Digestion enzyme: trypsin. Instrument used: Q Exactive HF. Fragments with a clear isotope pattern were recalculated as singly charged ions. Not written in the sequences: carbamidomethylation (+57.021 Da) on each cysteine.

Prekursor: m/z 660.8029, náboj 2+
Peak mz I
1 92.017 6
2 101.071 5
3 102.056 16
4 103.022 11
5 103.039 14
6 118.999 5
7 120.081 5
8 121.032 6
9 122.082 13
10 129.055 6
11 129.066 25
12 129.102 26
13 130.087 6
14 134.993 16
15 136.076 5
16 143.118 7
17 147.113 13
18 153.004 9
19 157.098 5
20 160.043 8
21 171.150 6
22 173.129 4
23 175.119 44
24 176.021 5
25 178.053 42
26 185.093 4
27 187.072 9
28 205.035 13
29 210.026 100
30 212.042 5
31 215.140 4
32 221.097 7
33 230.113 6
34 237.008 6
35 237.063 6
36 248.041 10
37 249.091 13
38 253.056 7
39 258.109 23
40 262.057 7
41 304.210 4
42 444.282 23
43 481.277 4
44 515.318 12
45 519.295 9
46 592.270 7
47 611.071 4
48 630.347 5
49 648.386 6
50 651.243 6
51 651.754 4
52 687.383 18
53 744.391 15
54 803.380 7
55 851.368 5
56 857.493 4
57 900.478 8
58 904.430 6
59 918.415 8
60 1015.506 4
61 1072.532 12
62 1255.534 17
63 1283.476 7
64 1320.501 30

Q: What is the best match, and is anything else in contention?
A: M[Oxidation]TGDGVNDAPSLK (fairly high)

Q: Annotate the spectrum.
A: 129.102 y1-18 | 130.087 y1-17 | 147.113 y1 | 185.093 b2-64 | 221.097 a2 | 249.091 b2 | 444.282 y4 | 515.318 y5 | 630.347 y6 | 744.391 y7 | 900.478 y9 | 1015.506 y10 | 1072.532 y11

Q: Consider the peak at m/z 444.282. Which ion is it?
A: The identity of the m/z 444.282 peak is y4: the last 4 residues (PSLK), charge 1+.

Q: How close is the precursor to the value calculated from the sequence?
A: theoretical_mz=660.8086; error=-8.7 ppm.

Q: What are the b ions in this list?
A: b2.